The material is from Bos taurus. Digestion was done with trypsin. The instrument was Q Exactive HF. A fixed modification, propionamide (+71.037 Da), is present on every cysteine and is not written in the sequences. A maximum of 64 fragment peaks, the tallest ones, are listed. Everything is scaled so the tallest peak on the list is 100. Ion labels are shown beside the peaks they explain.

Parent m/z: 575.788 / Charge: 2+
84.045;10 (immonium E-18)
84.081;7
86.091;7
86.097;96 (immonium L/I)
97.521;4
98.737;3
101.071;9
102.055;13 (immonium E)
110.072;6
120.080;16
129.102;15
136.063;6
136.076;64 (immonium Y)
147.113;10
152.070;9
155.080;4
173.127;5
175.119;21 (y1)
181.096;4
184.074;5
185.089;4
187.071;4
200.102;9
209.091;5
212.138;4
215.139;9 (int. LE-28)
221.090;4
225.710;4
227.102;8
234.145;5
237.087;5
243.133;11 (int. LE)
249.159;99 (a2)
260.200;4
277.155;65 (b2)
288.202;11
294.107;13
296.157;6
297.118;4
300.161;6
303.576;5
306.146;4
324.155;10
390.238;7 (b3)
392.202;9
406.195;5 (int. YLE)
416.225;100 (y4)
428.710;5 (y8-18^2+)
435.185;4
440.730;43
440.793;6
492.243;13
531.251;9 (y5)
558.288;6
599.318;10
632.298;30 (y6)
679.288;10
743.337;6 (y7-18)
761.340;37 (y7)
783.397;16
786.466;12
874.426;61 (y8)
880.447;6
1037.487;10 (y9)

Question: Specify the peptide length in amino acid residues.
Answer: 10 residues in total.

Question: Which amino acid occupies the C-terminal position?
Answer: It is arginine (R).

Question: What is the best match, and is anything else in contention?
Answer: IYLETDPSGR
Estimated confidence: very high, 99%